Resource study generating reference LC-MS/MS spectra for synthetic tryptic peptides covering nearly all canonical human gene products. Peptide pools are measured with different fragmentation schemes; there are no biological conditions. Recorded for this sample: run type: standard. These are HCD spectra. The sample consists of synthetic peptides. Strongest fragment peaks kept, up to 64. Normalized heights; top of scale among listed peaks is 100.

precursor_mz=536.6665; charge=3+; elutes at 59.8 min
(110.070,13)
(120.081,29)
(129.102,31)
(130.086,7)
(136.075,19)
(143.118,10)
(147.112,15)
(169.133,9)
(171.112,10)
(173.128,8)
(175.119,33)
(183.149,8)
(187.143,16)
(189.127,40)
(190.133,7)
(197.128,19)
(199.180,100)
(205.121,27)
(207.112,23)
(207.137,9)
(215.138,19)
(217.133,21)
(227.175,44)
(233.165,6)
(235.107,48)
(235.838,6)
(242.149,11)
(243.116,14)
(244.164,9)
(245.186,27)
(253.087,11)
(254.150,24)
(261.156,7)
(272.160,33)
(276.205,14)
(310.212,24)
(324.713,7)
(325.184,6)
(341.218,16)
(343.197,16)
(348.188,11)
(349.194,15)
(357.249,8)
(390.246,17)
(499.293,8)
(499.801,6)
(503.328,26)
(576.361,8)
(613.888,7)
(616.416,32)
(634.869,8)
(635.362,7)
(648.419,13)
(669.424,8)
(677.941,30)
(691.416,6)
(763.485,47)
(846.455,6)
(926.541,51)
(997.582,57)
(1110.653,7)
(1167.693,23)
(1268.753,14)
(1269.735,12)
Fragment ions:
y1+ +R 175.119
y3+ +SK 390.246
y4+ +L 503.328
y5+ +L 616.416
y6+ +F 763.485
y7+ +Y 926.541
y8+ +A 997.582
y8++ 499.293
y9+ +L 1110.653
y10+ +G 1167.693
y11+ +T 1268.753
y11++ 634.869
y12++ +I 691.416
b2+ +LI 227.175
a2+ 199.180
int. GL-CO 143.118
int. GL 171.112
int. IT-CO 187.143
int. IT-H2O 197.128
int. AY-CO 207.112
int. IT 215.138
int. AY 235.107
int. GLA 242.149
int. ITG-H2O 254.150
int. ITG 272.160
int. TGLA 343.197
imm F 120.081
imm Y 136.075
Peptide: LIITGLAYFLLSKR
Confidence: confident
PTMs: none
Formula: C78H130N18O18
Mass error: -2.1 ppm
Share of listed intensity explained: 61%
Bonds covered: 11 of 13
Measured neutral mass: 1606.978 Da